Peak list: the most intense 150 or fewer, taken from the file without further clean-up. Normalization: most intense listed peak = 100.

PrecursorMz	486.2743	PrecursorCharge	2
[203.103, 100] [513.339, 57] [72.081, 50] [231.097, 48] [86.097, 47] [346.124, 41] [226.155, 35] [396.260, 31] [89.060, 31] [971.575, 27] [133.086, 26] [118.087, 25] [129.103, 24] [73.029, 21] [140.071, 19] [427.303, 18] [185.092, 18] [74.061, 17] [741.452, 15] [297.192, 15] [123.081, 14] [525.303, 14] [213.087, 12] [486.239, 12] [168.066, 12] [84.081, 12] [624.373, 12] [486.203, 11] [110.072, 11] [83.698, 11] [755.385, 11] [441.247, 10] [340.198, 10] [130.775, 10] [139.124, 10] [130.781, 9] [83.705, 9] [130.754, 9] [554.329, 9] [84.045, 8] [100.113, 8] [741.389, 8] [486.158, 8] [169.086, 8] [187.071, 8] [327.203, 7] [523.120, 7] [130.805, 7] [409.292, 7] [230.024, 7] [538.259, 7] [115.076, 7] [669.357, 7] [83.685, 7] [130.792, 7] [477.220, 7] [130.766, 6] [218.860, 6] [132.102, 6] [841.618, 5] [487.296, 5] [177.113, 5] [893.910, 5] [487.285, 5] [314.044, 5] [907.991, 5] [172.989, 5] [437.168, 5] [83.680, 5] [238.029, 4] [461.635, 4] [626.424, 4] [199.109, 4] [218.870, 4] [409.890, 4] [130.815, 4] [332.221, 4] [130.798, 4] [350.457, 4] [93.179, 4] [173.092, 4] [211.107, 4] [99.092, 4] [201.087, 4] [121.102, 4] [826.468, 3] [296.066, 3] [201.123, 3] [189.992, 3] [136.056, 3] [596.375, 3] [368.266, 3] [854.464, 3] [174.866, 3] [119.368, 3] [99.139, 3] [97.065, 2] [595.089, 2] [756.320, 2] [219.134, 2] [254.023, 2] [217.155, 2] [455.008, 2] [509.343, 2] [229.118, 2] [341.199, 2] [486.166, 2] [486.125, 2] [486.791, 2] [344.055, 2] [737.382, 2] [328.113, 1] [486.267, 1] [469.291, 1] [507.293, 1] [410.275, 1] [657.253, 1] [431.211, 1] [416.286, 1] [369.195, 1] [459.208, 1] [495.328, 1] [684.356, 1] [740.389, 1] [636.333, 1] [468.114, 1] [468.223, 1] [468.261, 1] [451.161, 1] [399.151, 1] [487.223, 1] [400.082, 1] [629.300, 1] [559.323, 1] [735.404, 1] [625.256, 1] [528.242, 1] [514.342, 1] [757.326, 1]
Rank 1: TEDLPKAVV, probability 0.99
Modified residues: none
Elemental formula: C43H74N10O15
Matched intensity: 42%
Backbone bonds with an ion: 7 of 8
Measured neutral mass: 970.534 Da
Order not shown by the fragments: T1-E2
Annotated peaks: 118.09 = y1; 217.16 = y2; 416.29 = y4; 513.34 = y5; 626.42 = y6; 741.45 = y7; 231.10 = b2; 346.12 = b3; 459.21 = b4; 684.36 = b6; 755.39 = b7; 854.46 = b8; 213.09 = b2-H2O; 328.11 = b3-H2O; 737.38 = b7-H2O; 369.20 = b7-H2O++; 74.06 = a1; 203.10 = a2; 431.21 = a4; 826.47 = a8; 297.19 = int(PKA); 396.26 = int(PKAV); 410.28 = int(LPKA); 72.08 = immonium V; 84.05 = immonium E-H2O; 84.08 = immonium K-NH3; 86.10 = immonium L/I; 514.34 = y5 M+1

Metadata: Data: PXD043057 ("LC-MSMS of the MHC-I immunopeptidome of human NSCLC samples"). The sample analysed here came from Homo sapiens. Sample conditions: material: lung tumor tissue; clinical group: non-small cell lung carcinoma; extract: MHC class I immunoprecipitation (W6/32), eluted peptides. Protease treatment was omitted before the peptides were measured. The mass spectrometer used for acquisition was orbitrap.